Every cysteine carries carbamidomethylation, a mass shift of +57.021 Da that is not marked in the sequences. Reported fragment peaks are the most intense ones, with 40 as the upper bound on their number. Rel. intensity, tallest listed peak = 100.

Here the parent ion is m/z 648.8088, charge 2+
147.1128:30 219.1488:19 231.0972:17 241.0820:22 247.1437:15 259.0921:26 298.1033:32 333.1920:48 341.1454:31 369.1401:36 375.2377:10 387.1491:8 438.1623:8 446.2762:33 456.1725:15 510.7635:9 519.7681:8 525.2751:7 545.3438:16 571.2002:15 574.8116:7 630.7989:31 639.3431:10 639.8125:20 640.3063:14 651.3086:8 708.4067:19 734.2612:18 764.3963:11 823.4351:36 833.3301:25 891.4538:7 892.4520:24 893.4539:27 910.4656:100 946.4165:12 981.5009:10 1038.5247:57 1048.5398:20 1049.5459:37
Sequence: EEGASDYVLWK
P(correct): 99%
Other candidates: nothing close
Chemical formula: C59H85N13O20
Matched intensity: 72%
Bond coverage: 9 of 10
Precursor neutral mass: 1295.603 Da
Residues the ladder does not order: none
Peak assignments: y1 at 147.1128 | a2 at 231.0972 | b2-H2O at 241.0820 | b2 at 259.0921 | b3-H2O at 298.1033 | y2 at 333.1920 | b4-H2O at 369.1401 | b4 at 387.1491 | y3 at 446.2762 | b5-H2O at 456.1725 | y9-H2O 2+ at 510.7635 | y9 2+ at 519.7681 | y4 at 545.3438 | b6-H2O at 571.2002 | y5 at 708.4067 | b7-H2O at 734.2612 | y6 at 823.4351 | b8-H2O at 833.3301 | y7-H2O at 892.4520 | y7-H2O iso1 at 893.4539 | y7 at 910.4656 | b9-H2O at 946.4165 | y8 at 981.5009 | y9 at 1038.5247

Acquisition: The sample: run type: standard. For these spectra the fragmentation method was HCD. Material: synthetic peptides.